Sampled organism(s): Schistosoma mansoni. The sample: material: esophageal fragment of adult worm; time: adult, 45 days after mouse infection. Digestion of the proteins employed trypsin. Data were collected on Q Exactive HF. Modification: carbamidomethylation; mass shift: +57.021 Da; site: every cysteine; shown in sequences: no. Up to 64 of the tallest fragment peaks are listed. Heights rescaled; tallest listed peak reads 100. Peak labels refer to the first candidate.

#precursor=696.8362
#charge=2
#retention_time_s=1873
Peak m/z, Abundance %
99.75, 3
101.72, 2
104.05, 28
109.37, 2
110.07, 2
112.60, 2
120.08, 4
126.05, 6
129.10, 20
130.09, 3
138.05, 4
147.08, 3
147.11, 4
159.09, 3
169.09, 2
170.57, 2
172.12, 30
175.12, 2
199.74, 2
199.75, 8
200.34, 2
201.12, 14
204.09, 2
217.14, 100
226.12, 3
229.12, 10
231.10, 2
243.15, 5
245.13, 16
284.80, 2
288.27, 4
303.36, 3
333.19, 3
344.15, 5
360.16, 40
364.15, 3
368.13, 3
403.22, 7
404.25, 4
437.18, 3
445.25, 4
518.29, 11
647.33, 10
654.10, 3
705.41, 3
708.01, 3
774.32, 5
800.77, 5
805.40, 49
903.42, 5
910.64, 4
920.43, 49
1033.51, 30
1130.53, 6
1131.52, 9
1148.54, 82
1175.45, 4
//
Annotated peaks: y1 +K 147.11, y3 +KE 404.25, y4 +N 518.29, y5 +E 647.33, y7 +GT 805.40, y8 +D 920.43, y9 +L 1033.51, y10 +D 1148.54, b2 +MI 245.13, b3 +D 360.16, y1-H2O 129.10, y1-NH3 130.09, y10-H2O 1130.53, y10-NH3 1131.52, a2 217.14, internal-ID-CO 201.12, internal-ID 229.12, internal-TE 231.10, internal-NK 243.15, internal-DLD 344.15, imm(M) 104.05
Peptide call: MIDLDGTENKEK (confidence 0.99)
PTMs: none; Molecular formula: C57H97N15O23S; Theoretical neutral mass: 1391.6602 Da; Cleavages seen: 8 of 11; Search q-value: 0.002; Source protein: Enolase (ENO, Q27877); Residues: 94-105; Species: Schistosoma mansoni; Measured neutral mass: 1391.658 Da